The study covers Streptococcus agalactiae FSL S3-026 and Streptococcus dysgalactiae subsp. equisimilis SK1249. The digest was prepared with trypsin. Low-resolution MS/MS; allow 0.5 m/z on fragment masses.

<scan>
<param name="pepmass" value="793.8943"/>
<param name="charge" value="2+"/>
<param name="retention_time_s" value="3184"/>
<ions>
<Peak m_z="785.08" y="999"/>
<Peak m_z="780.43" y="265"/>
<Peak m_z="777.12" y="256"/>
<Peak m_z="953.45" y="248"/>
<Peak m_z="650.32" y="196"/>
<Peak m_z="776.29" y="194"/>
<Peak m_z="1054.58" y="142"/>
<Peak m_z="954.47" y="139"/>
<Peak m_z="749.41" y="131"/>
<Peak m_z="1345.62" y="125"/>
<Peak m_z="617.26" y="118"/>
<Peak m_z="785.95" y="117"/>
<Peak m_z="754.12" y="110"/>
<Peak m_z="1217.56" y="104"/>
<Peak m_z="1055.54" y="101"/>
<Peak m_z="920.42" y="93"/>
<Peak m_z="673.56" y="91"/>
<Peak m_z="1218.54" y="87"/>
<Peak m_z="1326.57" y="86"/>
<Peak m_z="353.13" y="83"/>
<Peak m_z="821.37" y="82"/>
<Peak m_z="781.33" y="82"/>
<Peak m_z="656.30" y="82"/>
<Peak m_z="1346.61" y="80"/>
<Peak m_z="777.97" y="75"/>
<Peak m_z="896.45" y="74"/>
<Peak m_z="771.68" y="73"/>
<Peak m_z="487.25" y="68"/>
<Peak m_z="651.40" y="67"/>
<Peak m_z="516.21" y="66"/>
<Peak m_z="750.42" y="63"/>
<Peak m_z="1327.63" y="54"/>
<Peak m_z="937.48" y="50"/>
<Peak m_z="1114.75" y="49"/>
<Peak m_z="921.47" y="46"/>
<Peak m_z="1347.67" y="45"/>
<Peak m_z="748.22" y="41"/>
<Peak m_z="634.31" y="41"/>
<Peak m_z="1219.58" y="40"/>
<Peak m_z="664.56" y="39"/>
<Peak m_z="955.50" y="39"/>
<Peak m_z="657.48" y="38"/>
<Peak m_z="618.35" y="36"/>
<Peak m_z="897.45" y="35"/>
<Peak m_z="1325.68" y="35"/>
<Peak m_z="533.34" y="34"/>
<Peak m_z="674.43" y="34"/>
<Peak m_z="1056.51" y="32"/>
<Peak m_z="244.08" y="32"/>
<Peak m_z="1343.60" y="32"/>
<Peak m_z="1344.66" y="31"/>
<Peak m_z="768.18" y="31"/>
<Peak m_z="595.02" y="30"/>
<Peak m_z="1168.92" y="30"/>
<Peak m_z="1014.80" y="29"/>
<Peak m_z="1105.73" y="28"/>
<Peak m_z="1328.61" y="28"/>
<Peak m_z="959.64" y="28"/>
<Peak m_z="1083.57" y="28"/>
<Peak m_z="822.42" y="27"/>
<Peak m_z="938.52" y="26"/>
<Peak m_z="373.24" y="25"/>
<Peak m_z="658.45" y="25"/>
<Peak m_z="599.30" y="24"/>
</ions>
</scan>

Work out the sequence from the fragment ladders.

The precursor m/z of 793.8943 at charge 2+ translates to a neutral mass of 1585.774 Da.

The y series goes from the C-terminus, and its starting value is water plus a proton (19.018):
y2 244.08: +225.06 = maybe K/Q + P; order not shown
y3 373.24: +129.16 = E
y4 487.25: +114.01 = N
y5 650.32: +163.07 = Y
y6 749.41: +99.09 = V
y7 896.45: +147.04 = F
y8 953.45: +57.00 = G
y9 1054.58: +101.13 = T
y10 1217.56: +162.98 = Y
y11 1345.62: +128.06 = K/Q
Subtract the last y ion from the whole peptide (MH+): 241.16 = maybe K/Q + L/I; order not shown

Reading the b ions from the N-terminus, with a proton (1.007) as the start:
b 533.34: +532.33 = an unassigned stretch
b 634.31: +100.97 = T
b 937.48: +303.17 = maybe F + R, or M(+15.99) + R; order not shown
b 1343.60: +406.12 = an unassigned stretch
The gap from the last b ion to the whole peptide (MH+, less water) is 225.17, which corresponds to maybe K/Q + P; order not shown

Sequence with mass gaps: <gap 241.16>(K/Q)YTGFVYNE<gap 225.06>.

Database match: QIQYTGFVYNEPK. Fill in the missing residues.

QI accounts for the 241.16 gap (calc. 241.143).
PK accounts for the 225.06 gap (calc. 225.148).
Whole peptide: calculated 1585.778 Da, measured 1585.774.

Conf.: 0.99
Peak assignments:
m/z 244.08: y2
m/z 353.13: b3-NH3
m/z 373.24: y3
m/z 487.25: y4
m/z 516.21: b4-NH3
m/z 533.34: b4
m/z 617.26: b5-NH3
m/z 618.35: b5-NH3 13C
m/z 634.31: b5
m/z 650.32: y5
m/z 651.40: y5 13C
m/z 673.56: y11^2+
m/z 749.41: y6
m/z 750.42: y6 13C
m/z 785.08: prec-H2O^2+
m/z 821.37: b7-NH3
m/z 822.42: b7-NH3 13C
m/z 896.45: y7
m/z 897.45: y7 13C
m/z 920.42: b8-NH3
m/z 921.47: b8-NH3 13C
m/z 937.48: b8
m/z 938.52: b8 13C
m/z 953.45: y8
m/z 954.47: y8 13C
m/z 1054.58: y9
m/z 1055.54: y9 13C
m/z 1083.57: b9-NH3
m/z 1217.56: y10
m/z 1218.54: y10 13C
m/z 1325.68: b11-H2O
m/z 1326.57: b11-NH3
m/z 1343.60: b11
m/z 1344.66: b11 13C
m/z 1345.62: y11
m/z 1346.61: y11 13C